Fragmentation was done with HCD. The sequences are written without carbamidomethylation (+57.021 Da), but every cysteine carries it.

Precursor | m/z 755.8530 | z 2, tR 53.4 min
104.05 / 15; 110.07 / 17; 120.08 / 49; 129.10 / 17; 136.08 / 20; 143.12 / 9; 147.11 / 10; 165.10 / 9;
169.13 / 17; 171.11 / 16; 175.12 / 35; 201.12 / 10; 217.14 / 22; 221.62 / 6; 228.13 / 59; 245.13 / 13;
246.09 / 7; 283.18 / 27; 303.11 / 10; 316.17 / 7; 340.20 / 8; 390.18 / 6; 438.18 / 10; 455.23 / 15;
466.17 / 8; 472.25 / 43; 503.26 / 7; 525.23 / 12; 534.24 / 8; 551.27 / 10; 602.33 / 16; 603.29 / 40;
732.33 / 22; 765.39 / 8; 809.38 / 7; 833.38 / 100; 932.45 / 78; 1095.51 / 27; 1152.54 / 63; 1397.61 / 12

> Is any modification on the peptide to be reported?
No, there is none to report.

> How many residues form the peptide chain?
Residue count: 14.

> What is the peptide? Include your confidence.
LGGMGYVTEMPAER
Assignment confidence: secure

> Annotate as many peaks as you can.
833.38 is y7+, 932.45 is y8+, 1152.54 is y10+, 228.13 is b3+, 472.25 is y4+, 603.29 is y5+, 175.12 is y1+, 1095.51 is y9+, 732.33 is y6+, 136.08 is Imm-Y, 171.11 is b2+, 455.23 is y4-NH3+, 104.05 is Imm-M, 1397.61 is y13+, 303.11 is int GGMG, 201.12 is int VT, 143.12 is a2+, 246.09 is int GGM

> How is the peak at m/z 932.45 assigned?
m/z 932.45 is labelled y8+, which refers to the last 8 residues (VTEMPAER), charge 1+.

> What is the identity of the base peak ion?
The peak at m/z 833.38 is assigned to y7+, which represents the last 7 residues (TEMPAER), charge 1+.

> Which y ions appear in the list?
y1, y4, y5, y6, y7, y8, y9, y10 and y13.